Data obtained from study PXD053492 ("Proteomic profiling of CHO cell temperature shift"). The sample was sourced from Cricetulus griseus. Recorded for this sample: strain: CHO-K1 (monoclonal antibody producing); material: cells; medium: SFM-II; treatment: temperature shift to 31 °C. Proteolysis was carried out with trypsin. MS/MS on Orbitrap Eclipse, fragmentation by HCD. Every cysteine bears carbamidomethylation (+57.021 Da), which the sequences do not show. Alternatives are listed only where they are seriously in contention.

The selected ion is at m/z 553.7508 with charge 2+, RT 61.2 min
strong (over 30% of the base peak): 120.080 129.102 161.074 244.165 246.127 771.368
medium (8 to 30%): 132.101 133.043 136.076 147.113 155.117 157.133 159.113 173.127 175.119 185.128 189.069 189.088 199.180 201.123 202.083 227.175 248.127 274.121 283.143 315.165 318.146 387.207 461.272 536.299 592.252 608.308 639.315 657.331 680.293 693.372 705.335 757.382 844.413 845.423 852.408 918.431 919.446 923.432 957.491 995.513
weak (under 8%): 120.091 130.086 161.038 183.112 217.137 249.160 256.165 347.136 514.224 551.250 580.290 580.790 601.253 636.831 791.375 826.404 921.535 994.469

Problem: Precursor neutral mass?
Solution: Subtract 1.00728 from the m/z and multiply the result by 2: 1105.487 Da.

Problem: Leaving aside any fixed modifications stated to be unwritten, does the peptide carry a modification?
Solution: No modification to report.

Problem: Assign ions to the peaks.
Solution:
  120.080 imm(F)
  129.102 y1-H2O+
  130.086 y1-NH3+
  136.076 imm(Y)
  147.113 y1+
  161.074 a2+
  189.069 b2+
  244.165 y2+
  608.308 y5+
  771.368 y6+
  918.431 y7+

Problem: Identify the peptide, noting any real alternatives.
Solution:
* GMFYNSYPK (secure, 99%)
Looks chimeric with: IAAFLQCER/2 at m/z 554.28, with y1+ 175.119, b2+ 185.128, b3+ 256.165, y4+ 592.252, y5+ 705.335, y6+ 852.408